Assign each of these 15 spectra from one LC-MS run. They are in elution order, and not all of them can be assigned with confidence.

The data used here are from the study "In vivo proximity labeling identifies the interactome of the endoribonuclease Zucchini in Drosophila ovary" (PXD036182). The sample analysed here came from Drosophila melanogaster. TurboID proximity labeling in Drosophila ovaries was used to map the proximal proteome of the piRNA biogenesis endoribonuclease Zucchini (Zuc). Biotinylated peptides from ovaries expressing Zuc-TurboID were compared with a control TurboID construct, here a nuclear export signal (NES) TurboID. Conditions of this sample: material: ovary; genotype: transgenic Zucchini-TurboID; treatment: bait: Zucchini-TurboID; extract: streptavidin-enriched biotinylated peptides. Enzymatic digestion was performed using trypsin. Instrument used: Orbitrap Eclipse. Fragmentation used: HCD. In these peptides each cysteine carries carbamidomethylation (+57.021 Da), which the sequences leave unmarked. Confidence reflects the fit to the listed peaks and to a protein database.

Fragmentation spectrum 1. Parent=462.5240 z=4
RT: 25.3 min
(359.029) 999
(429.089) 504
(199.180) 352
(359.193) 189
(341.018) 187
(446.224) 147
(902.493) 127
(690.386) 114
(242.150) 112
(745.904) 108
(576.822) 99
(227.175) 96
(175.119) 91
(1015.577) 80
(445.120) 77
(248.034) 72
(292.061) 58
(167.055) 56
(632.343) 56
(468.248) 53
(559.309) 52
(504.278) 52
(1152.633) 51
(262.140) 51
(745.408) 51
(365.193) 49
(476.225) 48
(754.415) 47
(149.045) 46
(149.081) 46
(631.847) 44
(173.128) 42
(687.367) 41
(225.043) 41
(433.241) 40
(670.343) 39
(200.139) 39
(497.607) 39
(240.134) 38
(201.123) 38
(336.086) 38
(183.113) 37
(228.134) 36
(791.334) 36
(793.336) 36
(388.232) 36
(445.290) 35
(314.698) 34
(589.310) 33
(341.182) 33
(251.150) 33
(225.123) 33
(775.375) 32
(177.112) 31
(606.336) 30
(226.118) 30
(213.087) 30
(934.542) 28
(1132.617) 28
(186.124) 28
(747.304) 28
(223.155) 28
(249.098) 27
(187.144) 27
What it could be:
- LLLQVQHISKQISPDK (0.99)
PTMs: none
Formula: C83H143N23O24
Bond coverage: 11 of 15
Protein match: ADP,ATP carrier protein (sesB, Q26365)
Location: 49-64
Peak annotations:
  262.140 y2
  359.193 y3
  446.224 y4
  559.309 y5
  687.367 y6
  902.493 y8
  1015.577 y9
  1152.633 y10
  576.822 y10²⁺
  690.386 y12²⁺
  754.415 y13²⁺
  227.175 b2
  341.182 y3-H2O
  670.343 y6-NH3
  631.847 y11-H2O²⁺
  632.343 y11-NH3²⁺
  745.408 y13-H2O²⁺
  745.904 y13-NH3²⁺
  199.180 a2
  365.193 VQH internal

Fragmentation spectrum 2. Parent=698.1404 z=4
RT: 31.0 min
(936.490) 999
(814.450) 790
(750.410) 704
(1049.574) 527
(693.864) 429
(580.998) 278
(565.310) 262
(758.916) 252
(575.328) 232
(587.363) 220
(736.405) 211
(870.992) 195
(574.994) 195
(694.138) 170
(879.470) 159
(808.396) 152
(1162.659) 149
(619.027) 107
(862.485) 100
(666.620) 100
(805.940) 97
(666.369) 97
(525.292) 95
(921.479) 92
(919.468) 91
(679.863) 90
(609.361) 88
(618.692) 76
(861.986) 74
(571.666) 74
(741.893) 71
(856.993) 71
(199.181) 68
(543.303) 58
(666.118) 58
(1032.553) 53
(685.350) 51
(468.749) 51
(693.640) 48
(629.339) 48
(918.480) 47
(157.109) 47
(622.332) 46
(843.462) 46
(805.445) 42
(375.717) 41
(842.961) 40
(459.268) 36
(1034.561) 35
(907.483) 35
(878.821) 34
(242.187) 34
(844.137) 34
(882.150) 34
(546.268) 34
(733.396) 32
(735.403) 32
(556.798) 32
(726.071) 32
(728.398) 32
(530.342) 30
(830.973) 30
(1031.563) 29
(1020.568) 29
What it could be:
- LLNTKLESVADLSSRIKSNNATVSTK (0.55)
- other (0.45)
Peak annotations:
  921.479 y9
  1049.574 y10
  525.292 y10²⁺
  1162.659 y11
  736.405 b14²⁺
  814.450 b15²⁺
  543.303 b15³⁺
  870.992 b16²⁺
  580.998 b16³⁺
  1031.563 y10-H2O
  805.445 b15-H2O²⁺
  805.940 b15-NH3²⁺
  861.986 b16-H2O²⁺
  862.485 b16-NH3²⁺
  199.181 a2
  693.640 prec-H2O⁴⁺

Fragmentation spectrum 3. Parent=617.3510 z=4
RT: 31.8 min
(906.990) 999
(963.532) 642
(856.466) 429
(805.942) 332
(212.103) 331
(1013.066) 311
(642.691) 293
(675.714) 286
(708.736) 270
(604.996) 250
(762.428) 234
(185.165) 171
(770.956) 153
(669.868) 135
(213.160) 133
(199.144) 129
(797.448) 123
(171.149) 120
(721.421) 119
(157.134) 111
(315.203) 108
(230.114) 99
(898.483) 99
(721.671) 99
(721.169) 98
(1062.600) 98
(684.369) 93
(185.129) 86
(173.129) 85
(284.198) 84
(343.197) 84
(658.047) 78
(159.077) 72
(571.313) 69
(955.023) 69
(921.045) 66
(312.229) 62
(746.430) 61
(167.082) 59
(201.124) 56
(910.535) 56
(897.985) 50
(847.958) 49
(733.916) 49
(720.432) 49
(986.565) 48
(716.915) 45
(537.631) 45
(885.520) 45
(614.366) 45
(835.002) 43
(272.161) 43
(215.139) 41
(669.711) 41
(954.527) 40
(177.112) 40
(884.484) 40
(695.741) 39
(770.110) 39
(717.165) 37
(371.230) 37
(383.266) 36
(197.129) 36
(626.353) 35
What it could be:
- ASAIVVITTSGKSAFQVSKYRPR (0.99)
PTMs: none
Formula: C110H184N32O32
Bond coverage: 12 of 22
Protein match: Pyruvate kinase (Pyk, O62619)
Location: 427-449
Peak annotations:
  626.353 y10²⁺
  669.868 y11²⁺
  733.916 y12²⁺
  762.428 y13²⁺
  805.942 y14²⁺
  537.631 y14³⁺
  856.466 y15²⁺
  571.313 y15³⁺
  906.990 y16²⁺
  604.996 y16³⁺
  963.532 y17²⁺
  642.691 y17³⁺
  1013.066 y18²⁺
  675.714 y18³⁺
  1062.600 y19²⁺
  708.736 y19³⁺
  746.430 y20³⁺
  770.110 y21³⁺
  159.077 b2
  230.114 b3
  343.197 b4
  847.958 y15-NH3²⁺
  897.985 y16-H2O²⁺
  898.483 y16-NH3²⁺
  954.527 y17-H2O²⁺
  955.023 y17-NH3²⁺
  212.103 b3-H2O
  315.203 a4
  157.134 AI-CO internal
  171.149 VV-CO internal
  185.129 AI internal
  185.165 IV-CO internal
  197.129 IT-H2O internal
  199.144 VV internal
  213.160 IV internal
  215.139 IT internal
  272.161 SAI internal
  284.198 AIV internal
  312.229 IVV internal
  371.230 SAIV internal
  383.266 AIVV internal

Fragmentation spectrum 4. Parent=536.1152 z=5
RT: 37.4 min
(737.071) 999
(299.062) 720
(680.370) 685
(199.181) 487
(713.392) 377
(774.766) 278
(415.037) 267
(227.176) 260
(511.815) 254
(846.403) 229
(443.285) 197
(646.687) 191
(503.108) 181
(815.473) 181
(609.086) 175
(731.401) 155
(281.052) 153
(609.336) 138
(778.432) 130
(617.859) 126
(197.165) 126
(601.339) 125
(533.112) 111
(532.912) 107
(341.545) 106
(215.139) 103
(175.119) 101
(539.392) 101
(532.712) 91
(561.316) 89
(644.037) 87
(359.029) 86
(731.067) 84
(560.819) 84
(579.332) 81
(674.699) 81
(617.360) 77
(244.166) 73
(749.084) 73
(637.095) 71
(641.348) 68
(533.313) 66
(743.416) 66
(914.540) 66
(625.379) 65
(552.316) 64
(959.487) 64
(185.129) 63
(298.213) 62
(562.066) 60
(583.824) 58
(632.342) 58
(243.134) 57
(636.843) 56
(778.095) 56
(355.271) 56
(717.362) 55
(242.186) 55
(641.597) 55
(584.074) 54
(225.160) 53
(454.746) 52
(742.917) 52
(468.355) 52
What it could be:
- KLLIAVTSDRGLCGAVHTGVARLIR (0.99)
PTMs: only the fixed ones
Formula: C116H206N38O32S
Bond coverage: 13 of 24
Protein match: ATP synthase subunit gamma, mitochondrial (ATPsyngamma, O01666)
Location: 93-117
Peak annotations:
  175.119 y1
  443.285 y8²⁺
  511.815 y9²⁺
  341.545 y9³⁺
  625.379 y12²⁺
  579.332 y16³⁺
  646.687 y18³⁺
  680.370 y19³⁺
  713.392 y20³⁺
  737.071 y21³⁺
  774.766 y22³⁺
  242.186 b2
  355.271 b3
  468.355 b4
  539.392 b5
  742.917 b14²⁺
  778.432 b15²⁺
  552.316 b16³⁺
  225.160 b2-NH3
  532.712 prec-NH3⁵⁺
  185.129 IA internal
  199.181 LL-CO internal
  227.176 LL internal
  298.213 LIA internal
  532.912 prec-NH3⁵⁺ isotope
  533.112 prec-NH3⁵⁺ 2nd isotope
  533.313 prec-NH3⁵⁺ 3rd isotope
  743.416 b14²⁺ isotope

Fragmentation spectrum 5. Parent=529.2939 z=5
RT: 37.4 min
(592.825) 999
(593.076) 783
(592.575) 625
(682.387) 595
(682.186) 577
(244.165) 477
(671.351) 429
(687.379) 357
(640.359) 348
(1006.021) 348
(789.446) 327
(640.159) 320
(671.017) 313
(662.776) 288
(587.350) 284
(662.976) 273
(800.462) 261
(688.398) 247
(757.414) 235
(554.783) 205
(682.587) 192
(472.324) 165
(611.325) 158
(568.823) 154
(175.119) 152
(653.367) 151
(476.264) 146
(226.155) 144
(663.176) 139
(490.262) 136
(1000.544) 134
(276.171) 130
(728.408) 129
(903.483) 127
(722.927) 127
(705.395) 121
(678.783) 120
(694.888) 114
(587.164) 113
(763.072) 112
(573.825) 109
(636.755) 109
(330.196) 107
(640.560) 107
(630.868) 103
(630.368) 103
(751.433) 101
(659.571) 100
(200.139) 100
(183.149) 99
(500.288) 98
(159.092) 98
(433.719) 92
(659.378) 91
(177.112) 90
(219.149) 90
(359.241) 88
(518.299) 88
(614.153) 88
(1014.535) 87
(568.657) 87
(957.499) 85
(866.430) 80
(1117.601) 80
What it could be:
- FKPSKMREHLELFWSRVNIPK (0.90)
PTMs: none
Formula: C123H192N34O29S
Bond coverage: 9 of 20
Protein match: Clathrin heavy chain (Chc, P29742)
Location: 1328-1348
Peak annotations:
  244.165 y2
  500.288 y8²⁺
  573.825 y9²⁺
  630.368 y10²⁺
  694.888 y11²⁺
  751.433 y12²⁺
  728.408 y17³⁺
  757.414 y18³⁺
  276.171 b2
  226.155 y2-H2O
  159.092 imm W
  630.868 y10²⁺ isotope

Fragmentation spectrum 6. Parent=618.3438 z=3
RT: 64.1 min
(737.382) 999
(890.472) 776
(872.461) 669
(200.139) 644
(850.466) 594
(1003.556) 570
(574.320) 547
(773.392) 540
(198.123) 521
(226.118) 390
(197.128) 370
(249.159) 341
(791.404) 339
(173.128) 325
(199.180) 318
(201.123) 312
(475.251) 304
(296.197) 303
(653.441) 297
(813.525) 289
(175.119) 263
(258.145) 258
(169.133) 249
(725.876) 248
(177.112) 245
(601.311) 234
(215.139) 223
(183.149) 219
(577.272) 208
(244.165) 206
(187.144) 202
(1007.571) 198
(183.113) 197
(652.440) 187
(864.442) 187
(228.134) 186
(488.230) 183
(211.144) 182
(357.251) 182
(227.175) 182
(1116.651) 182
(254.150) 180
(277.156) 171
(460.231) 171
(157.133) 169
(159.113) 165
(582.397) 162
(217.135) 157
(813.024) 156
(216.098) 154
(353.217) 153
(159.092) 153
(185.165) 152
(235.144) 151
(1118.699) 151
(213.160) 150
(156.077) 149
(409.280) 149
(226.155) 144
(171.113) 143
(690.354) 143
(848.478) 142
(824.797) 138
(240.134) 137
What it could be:
- (-17.03)-QLASHGLTVLLYVEQAK (0.99)
PTMs: cyclisation to pyroglutamate on the N-terminus
Formula: C85H137N21O25
Bond coverage: 8 of 16
Protein match: Enhancer of mRNA-decapping protein 3 (Edc3, Q9VVI2)
Location: 503-519
Peak annotations:
  475.251 y4
  574.320 y5
  737.382 y6
  850.466 y7
  577.272 b6
  690.354 b7
  791.404 b8
  890.472 b9
  1003.556 b10
  200.139 y2-H2O
  201.123 y2-NH3
  773.392 b8-H2O
  872.461 b9-H2O
  197.128 a2

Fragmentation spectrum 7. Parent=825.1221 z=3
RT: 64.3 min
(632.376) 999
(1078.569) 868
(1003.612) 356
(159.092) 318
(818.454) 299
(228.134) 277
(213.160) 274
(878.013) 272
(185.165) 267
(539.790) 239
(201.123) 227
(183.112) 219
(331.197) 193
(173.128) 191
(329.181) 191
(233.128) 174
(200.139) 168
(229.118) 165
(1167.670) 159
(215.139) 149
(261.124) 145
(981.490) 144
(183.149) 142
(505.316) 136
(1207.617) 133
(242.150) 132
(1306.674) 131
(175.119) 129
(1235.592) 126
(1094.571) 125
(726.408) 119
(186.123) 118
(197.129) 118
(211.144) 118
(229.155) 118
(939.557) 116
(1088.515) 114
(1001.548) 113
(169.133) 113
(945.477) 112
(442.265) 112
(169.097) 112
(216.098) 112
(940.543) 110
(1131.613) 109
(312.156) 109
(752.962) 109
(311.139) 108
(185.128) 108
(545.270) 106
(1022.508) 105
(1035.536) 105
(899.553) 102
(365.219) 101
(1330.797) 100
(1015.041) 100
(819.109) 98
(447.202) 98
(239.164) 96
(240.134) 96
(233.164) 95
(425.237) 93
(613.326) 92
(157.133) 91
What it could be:
- INTILKAANVEVEPYWPGLFAK (0.90)
PTMs: none
Formula: C118H181N27O31
Bond coverage: 10 of 21
Protein match: Large ribosomal subunit protein P1 (RpLP1, P08570)
Location: 28-49
Peak annotations:
  365.219 y3
  183.112 y3²⁺
  632.376 y6
  818.454 y7
  1078.569 y9
  539.790 y9²⁺
  1207.617 y10
  1306.674 y11
  228.134 b2
  329.181 b3
  442.265 b4
  939.557 b9
  1167.670 b11
  201.123 y2-NH3
  312.156 b3-NH3
  425.237 b4-NH3
  200.139 a2
  819.109 prec-H2O³⁺
  197.129 TI-H2O internal
  215.139 TI internal
  216.098 NT internal
  229.118 VE internal
  233.128 PY-CO internal
  261.124 PY internal
  447.202 PYW internal
  159.092 imm W

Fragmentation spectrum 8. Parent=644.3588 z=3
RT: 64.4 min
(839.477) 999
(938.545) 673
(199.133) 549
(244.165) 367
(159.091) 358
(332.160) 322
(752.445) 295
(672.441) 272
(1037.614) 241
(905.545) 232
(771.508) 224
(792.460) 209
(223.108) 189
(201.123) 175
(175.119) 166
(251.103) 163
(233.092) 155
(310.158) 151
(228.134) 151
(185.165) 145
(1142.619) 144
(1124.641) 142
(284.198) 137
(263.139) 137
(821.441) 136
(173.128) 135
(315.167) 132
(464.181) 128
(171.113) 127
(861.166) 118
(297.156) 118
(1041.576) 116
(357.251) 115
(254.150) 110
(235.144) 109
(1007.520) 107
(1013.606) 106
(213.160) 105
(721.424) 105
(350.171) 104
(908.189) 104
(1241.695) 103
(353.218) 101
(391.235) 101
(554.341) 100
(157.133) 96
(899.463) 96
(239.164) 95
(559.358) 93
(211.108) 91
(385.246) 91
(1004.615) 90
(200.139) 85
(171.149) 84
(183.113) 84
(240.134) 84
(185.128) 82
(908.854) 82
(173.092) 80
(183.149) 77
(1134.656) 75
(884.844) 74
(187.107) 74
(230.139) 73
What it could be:
- LNSLVYVTGFTLEHIPK (0.90)
PTMs: none
Formula: C91H143N21O25
Bond coverage: 7 of 16
Peak annotations:
  244.165 y2
  357.251 y3
  1041.576 y9
  1142.619 y10
  1241.695 y11
  228.134 b2
  315.167 b3
  211.108 b2-NH3
  297.156 b3-H2O
  200.139 a2

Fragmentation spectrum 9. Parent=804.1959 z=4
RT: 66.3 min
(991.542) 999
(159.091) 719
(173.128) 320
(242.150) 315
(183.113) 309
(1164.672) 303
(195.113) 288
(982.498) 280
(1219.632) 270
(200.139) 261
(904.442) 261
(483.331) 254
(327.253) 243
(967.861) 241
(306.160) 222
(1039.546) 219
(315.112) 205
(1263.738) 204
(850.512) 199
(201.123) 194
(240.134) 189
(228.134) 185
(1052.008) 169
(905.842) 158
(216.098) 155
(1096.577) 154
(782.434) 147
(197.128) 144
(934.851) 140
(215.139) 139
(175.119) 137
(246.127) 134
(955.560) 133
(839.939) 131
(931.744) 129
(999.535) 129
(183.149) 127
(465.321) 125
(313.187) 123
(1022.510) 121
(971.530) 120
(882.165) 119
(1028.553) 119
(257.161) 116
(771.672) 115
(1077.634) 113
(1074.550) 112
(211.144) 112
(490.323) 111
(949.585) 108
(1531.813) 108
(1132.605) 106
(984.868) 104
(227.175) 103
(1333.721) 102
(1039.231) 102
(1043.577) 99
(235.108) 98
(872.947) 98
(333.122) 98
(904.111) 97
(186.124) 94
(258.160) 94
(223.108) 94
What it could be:
- LQAADASSEQRIKIYYIVSQVYKLSALR (0.90)
PTMs: none
Formula: C145H237N39O43
Bond coverage: 10 of 27
Protein match: MMS19 nucleotide excision repair protein (Mms19, Q95U54)
Location: 384-411
Peak annotations:
  175.119 y1
  850.512 y7
  949.585 y8
  1077.634 y9
  1164.672 y10
  1263.738 y11
  882.165 y22³⁺
  905.842 y23³⁺
  967.861 y25³⁺
  991.542 y26³⁺
  242.150 b2
  313.187 b3

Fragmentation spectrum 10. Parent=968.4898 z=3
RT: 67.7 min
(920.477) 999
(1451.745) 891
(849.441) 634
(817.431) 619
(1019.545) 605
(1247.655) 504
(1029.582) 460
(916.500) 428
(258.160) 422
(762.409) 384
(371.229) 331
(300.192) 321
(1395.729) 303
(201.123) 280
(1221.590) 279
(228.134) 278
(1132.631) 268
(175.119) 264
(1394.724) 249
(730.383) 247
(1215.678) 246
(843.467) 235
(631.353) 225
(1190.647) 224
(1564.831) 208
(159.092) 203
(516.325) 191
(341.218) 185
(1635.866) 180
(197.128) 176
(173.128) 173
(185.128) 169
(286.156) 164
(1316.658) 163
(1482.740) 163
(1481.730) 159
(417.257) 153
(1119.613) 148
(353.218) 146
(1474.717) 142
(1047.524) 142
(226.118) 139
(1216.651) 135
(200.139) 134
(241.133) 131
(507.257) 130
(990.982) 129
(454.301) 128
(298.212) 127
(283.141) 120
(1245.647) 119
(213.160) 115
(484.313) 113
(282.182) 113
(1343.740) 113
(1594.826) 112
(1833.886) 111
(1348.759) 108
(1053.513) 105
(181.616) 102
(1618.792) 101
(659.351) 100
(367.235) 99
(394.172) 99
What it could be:
- WVEGPQLLFSGACDQSVLVWDVGGKR (0.99)
PTMs: only the fixed ones
Formula: C131H199N35O38S
Bond coverage: 14 of 25
Protein match: LD41958p (Wdfy2, Q9VKW1)
Location: 215-240
Peak annotations:
  175.119 y1
  417.257 y4
  516.325 y5
  631.353 y6
  817.431 y7
  916.500 y8
  1029.582 y9
  1215.678 y11
  1343.740 y12
  1618.792 y14
  1833.886 y17
  990.982 y18²⁺
  1047.524 y19²⁺
  286.156 b2
  258.160 a2
  282.182 SVL-H2O internal
  283.141 GPQ internal
  300.192 SVL internal
  159.092 imm W

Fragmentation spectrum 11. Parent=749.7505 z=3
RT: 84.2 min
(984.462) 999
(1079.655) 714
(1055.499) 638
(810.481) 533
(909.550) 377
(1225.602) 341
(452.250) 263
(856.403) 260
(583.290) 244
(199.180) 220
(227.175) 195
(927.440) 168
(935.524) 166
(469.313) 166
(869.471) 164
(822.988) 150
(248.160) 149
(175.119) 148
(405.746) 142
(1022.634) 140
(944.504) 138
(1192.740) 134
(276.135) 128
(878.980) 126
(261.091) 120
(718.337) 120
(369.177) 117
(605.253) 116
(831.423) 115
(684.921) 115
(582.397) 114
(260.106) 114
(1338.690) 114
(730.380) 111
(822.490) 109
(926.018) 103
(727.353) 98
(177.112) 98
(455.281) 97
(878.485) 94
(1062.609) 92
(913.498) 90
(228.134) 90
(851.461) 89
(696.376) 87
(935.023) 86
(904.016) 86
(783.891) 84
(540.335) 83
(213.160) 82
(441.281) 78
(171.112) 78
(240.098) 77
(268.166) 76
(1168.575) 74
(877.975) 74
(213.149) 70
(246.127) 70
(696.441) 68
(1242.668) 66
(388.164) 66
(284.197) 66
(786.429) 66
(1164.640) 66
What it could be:
- KGGLLLNNVLGIAGACLMGFTK (0.99)
PTMs: only the fixed ones
Formula: C100H171N27O27S2
Bond coverage: 15 of 21
Protein match: Glucose transporter type 1 (Glut1, Q8IRI6)
Location: 94-115
Peak annotations:
  248.160 y2
  452.250 y4
  583.290 y5
  696.376 y6
  856.403 y7
  927.440 y8
  984.462 y9
  1055.499 y10
  1168.575 y11
  1225.602 y12
  1338.690 y13
  469.313 b5
  582.397 b6
  696.441 b7
  810.481 b8
  405.746 b8²⁺
  909.550 b9
  455.281 b9²⁺
  1022.634 b10
  1079.655 b11
  540.335 b11²⁺
  1192.740 b12
  171.112 GL internal
  199.180 LL-CO internal
  213.160 VL internal
  227.175 LL internal
  228.134 LN internal
  284.197 GLL internal

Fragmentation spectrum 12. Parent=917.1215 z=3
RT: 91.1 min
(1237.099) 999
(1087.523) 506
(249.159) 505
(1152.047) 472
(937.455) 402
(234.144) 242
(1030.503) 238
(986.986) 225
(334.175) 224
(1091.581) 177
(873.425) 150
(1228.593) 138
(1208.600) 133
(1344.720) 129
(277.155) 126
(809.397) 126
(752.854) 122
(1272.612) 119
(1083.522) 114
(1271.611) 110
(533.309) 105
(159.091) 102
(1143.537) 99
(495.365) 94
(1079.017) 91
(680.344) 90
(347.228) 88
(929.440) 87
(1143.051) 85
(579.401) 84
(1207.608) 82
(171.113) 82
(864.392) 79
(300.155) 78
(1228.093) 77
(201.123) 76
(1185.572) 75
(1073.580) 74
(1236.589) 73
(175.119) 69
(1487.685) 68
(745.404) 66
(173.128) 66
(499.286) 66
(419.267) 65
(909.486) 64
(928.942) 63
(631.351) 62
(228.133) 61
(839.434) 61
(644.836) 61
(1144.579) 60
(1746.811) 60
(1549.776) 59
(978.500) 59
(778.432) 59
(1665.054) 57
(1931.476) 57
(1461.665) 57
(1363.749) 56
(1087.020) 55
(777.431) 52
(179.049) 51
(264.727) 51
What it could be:
- YIGLENSVQQLSSFMMEFSRLNR (0.99)
PTMs: none
Formula: C120H189N33O37S2
Bond coverage: 11 of 22
Protein match: Glycogen [starch] synthase (Glys, Q9VFC8)
Location: 588-610
Peak annotations:
  175.119 y1
  752.854 y12²⁺
  809.397 y13²⁺
  873.425 y14²⁺
  937.455 y15²⁺
  986.986 y16²⁺
  1030.503 y17²⁺
  1087.523 y18²⁺
  1152.047 y19²⁺
  1208.600 y20²⁺
  1237.099 y21²⁺
  277.155 b2
  334.175 b3
  1487.685 y12-NH3
  928.942 y15-NH3²⁺
  1079.017 y18-NH3²⁺
  1143.051 y19-H2O²⁺
  1143.537 y19-NH3²⁺
  1228.093 y21-H2O²⁺
  1228.593 y21-NH3²⁺
  249.159 a2
  171.113 IG internal
  173.128 LS-CO internal
  201.123 LS internal
  228.133 VQ internal
  300.155 GLE internal
  929.440 y15-NH3²⁺ isotope
Likely also present: KYSVWIGGSILASLSTFQQM(+15.99)WISK (3+, m/z 916.15): y2 234.144, y3 347.228, y4 533.309, y5 680.344, b6 777.431, b9 978.500, y8 1083.522, b10 1091.581, y10 1271.611

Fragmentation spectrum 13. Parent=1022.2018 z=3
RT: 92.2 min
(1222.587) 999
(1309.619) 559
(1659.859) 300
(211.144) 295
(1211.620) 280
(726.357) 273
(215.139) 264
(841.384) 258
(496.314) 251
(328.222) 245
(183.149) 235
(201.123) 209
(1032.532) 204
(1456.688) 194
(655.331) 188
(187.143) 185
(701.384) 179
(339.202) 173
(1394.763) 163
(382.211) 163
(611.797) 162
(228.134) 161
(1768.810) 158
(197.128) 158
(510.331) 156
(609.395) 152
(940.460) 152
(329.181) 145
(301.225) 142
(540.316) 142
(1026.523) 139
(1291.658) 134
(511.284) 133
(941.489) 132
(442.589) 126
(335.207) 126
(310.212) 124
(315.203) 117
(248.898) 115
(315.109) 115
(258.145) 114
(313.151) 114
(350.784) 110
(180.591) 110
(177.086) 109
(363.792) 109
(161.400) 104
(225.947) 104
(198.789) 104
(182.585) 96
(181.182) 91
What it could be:
- TILLSVISLLNEPNTFSPANVDASVMYR (0.90)
PTMs: none
Formula: C137H222N34O43S
Bond coverage: 8 of 27
Peak annotations:
  726.357 y6
  841.384 y7
  940.460 y8
  1222.587 y11
  611.797 y11²⁺
  1309.619 y12
  1456.688 y13
  215.139 b2
  328.222 b3
  197.128 b2-H2O
  310.212 b3-H2O
  510.331 b5-H2O
  609.395 b6-H2O
  187.143 a2
  201.123 LS internal
  228.134 LN internal
  258.145 ASV internal
  313.151 PNT internal
  382.211 PANV internal

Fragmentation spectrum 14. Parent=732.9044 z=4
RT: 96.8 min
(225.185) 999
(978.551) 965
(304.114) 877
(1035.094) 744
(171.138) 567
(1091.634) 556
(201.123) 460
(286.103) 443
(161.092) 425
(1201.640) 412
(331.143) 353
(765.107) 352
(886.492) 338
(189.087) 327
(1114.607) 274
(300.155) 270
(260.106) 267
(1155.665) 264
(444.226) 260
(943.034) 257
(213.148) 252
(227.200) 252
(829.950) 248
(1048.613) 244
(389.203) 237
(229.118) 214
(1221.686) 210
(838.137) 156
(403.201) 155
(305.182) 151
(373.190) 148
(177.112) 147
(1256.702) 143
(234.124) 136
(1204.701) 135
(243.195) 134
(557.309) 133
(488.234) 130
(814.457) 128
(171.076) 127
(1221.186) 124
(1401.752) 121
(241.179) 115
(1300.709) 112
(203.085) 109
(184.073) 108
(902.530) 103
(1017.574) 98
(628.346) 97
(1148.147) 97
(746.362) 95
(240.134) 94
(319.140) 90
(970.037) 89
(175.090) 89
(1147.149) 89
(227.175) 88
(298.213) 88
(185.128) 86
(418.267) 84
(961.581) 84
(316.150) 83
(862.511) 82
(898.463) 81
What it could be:
- TSDIAMQLIAILEKTVSPDKNELLSAK (0.99)
PTMs: none
Formula: C128H222N32O43S
Bond coverage: 18 of 26
Protein match: Importin subunit beta (Fs(2)Ket, O18388)
Location: 2-28
Peak annotations:
  305.182 y3
  418.267 y4
  902.530 y8
  1114.607 y10
  1201.640 y11
  1300.709 y12
  1401.752 y13
  829.950 y15²⁺
  886.492 y16²⁺
  943.034 y17²⁺
  978.551 y18²⁺
  1035.094 y19²⁺
  1091.634 y20²⁺
  1155.665 y21²⁺
  1221.186 y22²⁺
  814.457 y22³⁺
  1256.702 y23²⁺
  838.137 y23³⁺
  189.087 b2
  304.114 b3
  488.234 b5
  201.123 y2-NH3
  970.037 y18-NH3²⁺
  1147.149 y21-NH3²⁺
  171.076 b2-H2O
  286.103 b3-H2O
  161.092 a2
  175.090 AM-CO internal
  185.128 IA internal
  203.085 AM internal
  227.175 LI internal
  229.118 DI internal
  260.106 MQ internal
  298.213 LIA internal
  300.155 DIA internal
  316.150 SDI internal
  331.143 AMQ internal
  373.190 MQL internal
  444.226 IAMQ internal
  1221.686 y22²⁺ isotope

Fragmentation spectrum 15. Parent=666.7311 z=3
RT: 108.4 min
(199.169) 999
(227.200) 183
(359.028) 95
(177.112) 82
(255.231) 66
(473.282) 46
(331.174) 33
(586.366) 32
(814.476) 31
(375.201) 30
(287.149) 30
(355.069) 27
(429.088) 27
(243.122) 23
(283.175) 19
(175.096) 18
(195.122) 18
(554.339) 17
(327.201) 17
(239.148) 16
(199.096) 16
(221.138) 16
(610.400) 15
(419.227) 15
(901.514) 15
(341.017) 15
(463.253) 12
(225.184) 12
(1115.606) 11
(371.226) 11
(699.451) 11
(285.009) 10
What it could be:
- ALPLFLGPYLVDIIGGLAR (0.60)
- other (0.40)
Peak annotations:
  473.282 y5
  586.366 y6
  699.451 y7
  814.476 y8